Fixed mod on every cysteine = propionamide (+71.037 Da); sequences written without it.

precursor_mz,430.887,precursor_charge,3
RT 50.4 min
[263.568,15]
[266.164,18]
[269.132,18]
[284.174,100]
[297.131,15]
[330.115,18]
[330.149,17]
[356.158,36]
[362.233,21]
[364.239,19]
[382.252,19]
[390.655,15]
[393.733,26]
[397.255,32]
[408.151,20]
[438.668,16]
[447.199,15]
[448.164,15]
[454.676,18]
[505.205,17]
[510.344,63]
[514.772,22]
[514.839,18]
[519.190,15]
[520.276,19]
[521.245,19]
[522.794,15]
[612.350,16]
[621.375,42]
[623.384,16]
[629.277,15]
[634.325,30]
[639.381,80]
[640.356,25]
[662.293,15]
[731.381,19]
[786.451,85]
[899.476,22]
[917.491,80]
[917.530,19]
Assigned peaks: y2 = 284.17, y3 = 397.26, y4 = 510.34, y5 = 639.38, y6 = 786.45, y6²⁺ = 393.73, y7 = 917.49, b5 = 505.21, y5-H2O = 621.38, y7-H2O = 899.48, y8-NH3²⁺ = 514.77, b4-H2O = 356.16, internal MFEL = 521.25
Suggested sequence: SASQMFELIHK
ID confidence: almost certain
Next best: n/a
Chemical formula: C57H91N15O17S | Calculated mass: 1289.6438 Da | Backbone bonds with an ion: 6 of 10 | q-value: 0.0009 | Source protein: Disheveled-associated activator of morphogenesis 2 (DAAM2, Q86T65) | Species: Homo sapiens

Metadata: The sample was prepared from Homo sapiens. The sample: material: cerebral cortex; clinical group: chronic traumatic encephalopathy; extract: sarkosyl-insoluble fraction. Protease: trypsin. MS instrument: timsTOF Pro.